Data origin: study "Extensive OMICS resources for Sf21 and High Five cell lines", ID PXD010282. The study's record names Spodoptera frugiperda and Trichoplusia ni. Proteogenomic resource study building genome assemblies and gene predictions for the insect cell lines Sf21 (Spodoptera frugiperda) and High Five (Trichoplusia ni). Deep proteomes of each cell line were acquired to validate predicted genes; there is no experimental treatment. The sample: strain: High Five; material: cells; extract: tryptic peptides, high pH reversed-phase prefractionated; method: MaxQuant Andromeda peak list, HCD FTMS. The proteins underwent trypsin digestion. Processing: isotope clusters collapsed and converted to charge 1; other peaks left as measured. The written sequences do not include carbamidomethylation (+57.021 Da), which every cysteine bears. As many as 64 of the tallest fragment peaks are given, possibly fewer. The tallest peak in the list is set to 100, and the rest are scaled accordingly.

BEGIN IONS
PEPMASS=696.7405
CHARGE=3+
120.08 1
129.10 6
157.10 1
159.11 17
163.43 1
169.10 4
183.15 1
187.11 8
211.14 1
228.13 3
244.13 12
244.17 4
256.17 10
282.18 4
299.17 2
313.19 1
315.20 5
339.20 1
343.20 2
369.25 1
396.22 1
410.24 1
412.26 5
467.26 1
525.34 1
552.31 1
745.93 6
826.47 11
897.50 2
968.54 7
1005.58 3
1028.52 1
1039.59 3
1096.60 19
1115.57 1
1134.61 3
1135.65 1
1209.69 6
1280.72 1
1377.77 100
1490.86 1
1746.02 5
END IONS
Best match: SVGVAALIPAIGAAAPIKDEPK
Confidence: 0.99
Elemental formula: C95H162N24O28
Calculated mass: 2087.1990 Da
Bonds covered: 13 of 21
Source protein: MICOS complex subunit (LOC113492951, A0A7E5VE27)
Residues: 9-30
Termini: one end was not made by the enzyme
Order not shown by the fragments: S1-V2, A5-L7, P16-E20, P21-K22
Peak annotations:
- 129.10: y1-18
- 157.10: int VG
- 159.11: a2
- 169.10: b2-18
- 183.15: int IP-28
- 187.11: b2
- 211.14: int IP
- 228.13: int GVA
- 244.13: b3
- 244.17: y2
- 256.17: int VGV
- 282.18: int IPA
- 299.17: int GVAA
- 313.19: int AIGA
- 315.20: a4
- 339.20: int PAIG
- 343.20: b4
- 369.25: int AALI
- 396.22: b5-18
- 410.24: int PAIGA
- 467.26: b6-18
- 745.93: y15^2+
- 826.47: y7
- 897.50: y8
- 968.54: y9
- 1039.59: y10
- 1096.60: y11
- 1209.69: y12
- 1280.72: y13
- 1377.77: y14
- 1490.86: y15
- 1746.02: y18